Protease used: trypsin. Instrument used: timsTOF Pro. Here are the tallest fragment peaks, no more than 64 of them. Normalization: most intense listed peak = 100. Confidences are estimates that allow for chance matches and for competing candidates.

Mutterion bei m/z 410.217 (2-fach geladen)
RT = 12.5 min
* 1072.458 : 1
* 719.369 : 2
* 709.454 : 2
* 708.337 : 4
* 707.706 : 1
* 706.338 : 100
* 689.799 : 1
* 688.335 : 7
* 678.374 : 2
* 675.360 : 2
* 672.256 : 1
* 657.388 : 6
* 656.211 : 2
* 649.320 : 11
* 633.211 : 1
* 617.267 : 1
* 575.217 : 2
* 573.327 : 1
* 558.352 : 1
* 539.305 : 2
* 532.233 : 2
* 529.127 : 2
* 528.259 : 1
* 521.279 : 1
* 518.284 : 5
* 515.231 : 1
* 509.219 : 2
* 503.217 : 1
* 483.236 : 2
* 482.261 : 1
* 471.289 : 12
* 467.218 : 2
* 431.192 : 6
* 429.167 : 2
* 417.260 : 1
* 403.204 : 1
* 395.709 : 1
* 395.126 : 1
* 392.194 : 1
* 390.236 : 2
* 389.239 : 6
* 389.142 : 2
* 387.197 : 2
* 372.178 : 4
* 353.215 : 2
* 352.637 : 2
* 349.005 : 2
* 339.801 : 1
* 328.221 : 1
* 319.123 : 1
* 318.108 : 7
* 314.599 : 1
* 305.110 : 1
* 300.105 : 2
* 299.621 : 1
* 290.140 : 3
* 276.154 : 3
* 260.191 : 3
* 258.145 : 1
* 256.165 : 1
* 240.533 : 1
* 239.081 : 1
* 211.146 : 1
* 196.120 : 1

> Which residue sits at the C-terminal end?
K (lysine).

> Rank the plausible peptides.
  IGMELEK: high

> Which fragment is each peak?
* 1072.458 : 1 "n/a"
* 719.369 : 2 "n/a"
* 709.454 : 2 "n/a"
* 708.337 : 4 "n/a"
* 707.706 : 1 "n/a"
* 706.338 : 100 "y6"
* 689.799 : 1 "n/a"
* 688.335 : 7 "y6-H2O"
* 678.374 : 2 "n/a"
* 675.360 : 2 "n/a"
* 672.256 : 1 "n/a"
* 657.388 : 6 "n/a"
* 656.211 : 2 "n/a"
* 649.320 : 11 "y5"
* 633.211 : 1 "n/a"
* 617.267 : 1 "n/a"
* 575.217 : 2 "n/a"
* 573.327 : 1 "n/a"
* 558.352 : 1 "n/a"
* 539.305 : 2 "n/a"
* 532.233 : 2 "n/a"
* 529.127 : 2 "n/a"
* 528.259 : 1 "n/a"
* 521.279 : 1 "n/a"
* 518.284 : 5 "y4"
* 515.231 : 1 "n/a"
* 509.219 : 2 "n/a"
* 503.217 : 1 "int(MELE)"
* 483.236 : 2 "n/a"
* 482.261 : 1 "n/a"
* 471.289 : 12 "n/a"
* 467.218 : 2 "n/a"
* 431.192 : 6 "b4"
* 429.167 : 2 "n/a"
* 417.260 : 1 "n/a"
* 403.204 : 1 "n/a"
* 395.709 : 1 "n/a"
* 395.126 : 1 "n/a"
* 392.194 : 1 "n/a"
* 390.236 : 2 "n/a"
* 389.239 : 6 "y3"
* 389.142 : 2 "n/a"
* 387.197 : 2 "n/a"
* 372.178 : 4 "int(ELE)"
* 353.215 : 2 "n/a"
* 352.637 : 2 "n/a"
* 349.005 : 2 "n/a"
* 339.801 : 1 "n/a"
* 328.221 : 1 "n/a"
* 319.123 : 1 "n/a"
* 318.108 : 7 "int(GME)"
* 314.599 : 1 "n/a"
* 305.110 : 1 "n/a"
* 300.105 : 2 "n/a"
* 299.621 : 1 "n/a"
* 290.140 : 3 "n/a"
* 276.154 : 3 "y2"
* 260.191 : 3 "n/a"
* 258.145 : 1 "y2-H2O"
* 256.165 : 1 "n/a"
* 240.533 : 1 "n/a"
* 239.081 : 1 "n/a"
* 211.146 : 1 "n/a"
* 196.120 : 1 "n/a"